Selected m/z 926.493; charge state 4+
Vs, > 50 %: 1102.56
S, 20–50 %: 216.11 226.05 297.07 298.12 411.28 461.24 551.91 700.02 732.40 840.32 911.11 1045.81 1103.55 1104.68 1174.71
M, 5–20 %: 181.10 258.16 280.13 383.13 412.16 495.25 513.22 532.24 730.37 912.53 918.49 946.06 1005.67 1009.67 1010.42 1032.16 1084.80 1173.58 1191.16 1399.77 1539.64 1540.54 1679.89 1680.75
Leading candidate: SQPTVIPSQASVQPNRPFAVEAPQAPSSVSIASVQK
Match confidence: 90%
Modifications: none
Molecular formula: C162H264N46O53
Calculated mass: 3701.9377 Da
Share of listed intensity explained: 50%
Bonds covered: 11 of 35
Residues whose order the peaks leave open: S1-Q2, P3-V5, P7-A22, P23-Q24, S28-V29, S30-I31, S33-K36
Ion assignments: y_11 at 1102.56; y_11 iso1 at 1103.55; y_14 2+ at 700.02; b_2 at 216.11; y_11 2+ at 551.91; y_7 at 732.40; y_4 at 461.24; y_12 at 1173.58; y_10 at 1005.67; y_17-H2O iso1 at 1680.75; y_17-H2O at 1679.89; b_5-H2O at 495.25; y_5 at 532.24; y_30 2+ at 1539.64; y_2-NH3 at 258.16; y_9 at 918.49; b_5 at 513.22

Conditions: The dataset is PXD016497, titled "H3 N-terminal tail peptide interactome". Organism of origin: Xenopus laevis. Recorded for this sample: material: egg extract; extract: biotinylated H3.3 N-terminal tail peptide pull-down, streptavidin beads. The protease here was trypsin. Precursors were fragmented using HCD; instrument: Orbitrap Fusion. MS2 resolution: low (0.5 m/z tolerance).